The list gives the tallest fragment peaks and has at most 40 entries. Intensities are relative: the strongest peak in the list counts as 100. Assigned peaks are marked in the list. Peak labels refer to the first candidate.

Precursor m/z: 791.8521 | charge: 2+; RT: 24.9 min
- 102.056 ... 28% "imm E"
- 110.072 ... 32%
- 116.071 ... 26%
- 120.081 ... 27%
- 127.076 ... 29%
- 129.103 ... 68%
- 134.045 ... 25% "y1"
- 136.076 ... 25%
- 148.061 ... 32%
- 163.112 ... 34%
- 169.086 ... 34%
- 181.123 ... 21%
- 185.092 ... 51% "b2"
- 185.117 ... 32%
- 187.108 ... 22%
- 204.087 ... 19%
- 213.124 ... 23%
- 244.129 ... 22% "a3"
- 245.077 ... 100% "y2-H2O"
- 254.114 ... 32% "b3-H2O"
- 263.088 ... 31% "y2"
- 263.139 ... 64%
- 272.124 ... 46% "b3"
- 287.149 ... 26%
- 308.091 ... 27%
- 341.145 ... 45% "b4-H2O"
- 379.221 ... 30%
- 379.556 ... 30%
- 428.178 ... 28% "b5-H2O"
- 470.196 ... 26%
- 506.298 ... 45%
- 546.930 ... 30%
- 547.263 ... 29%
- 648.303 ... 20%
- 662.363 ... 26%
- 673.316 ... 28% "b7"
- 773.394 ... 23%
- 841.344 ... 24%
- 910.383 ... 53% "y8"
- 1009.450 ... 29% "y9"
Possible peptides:
1. (ac)-AASSSQVSEM(ox)KGVED [99%]
Elemental formula: C62H103N17O29S | Monoisotopic mass: 1581.6828 Da | Matched intensity: 39% | Cleavages seen: 6 of 14 | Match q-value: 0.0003 | Protein: Proline-rich transmembrane protein 2 (Prrt2, E9PUL5) | Taxon: Mus musculus | Measured neutral mass: 1581.690 Da | Residues whose order the peaks leave open: A1-A2, S4-Q6, S8-V13

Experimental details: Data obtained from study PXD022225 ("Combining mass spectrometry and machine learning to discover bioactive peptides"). The sample was prepared from Mus musculus. Heat-stabilized tissue extracted with 0.5% acetic acid or 6 M urea, 10 kDa MWCO filtration, C8 StageTips, no reduction/alkylation; nano-LC C18 160 min gradient on Q Exactive/QE HF, top6 HCD DDA. The sample: material: brain; strain: C57BL/KS; genotype: Lepr db/+; health: lean control; time: age 15 weeks. The peptides were measured without protease digestion. The spectra were recorded with HCD fragmentation.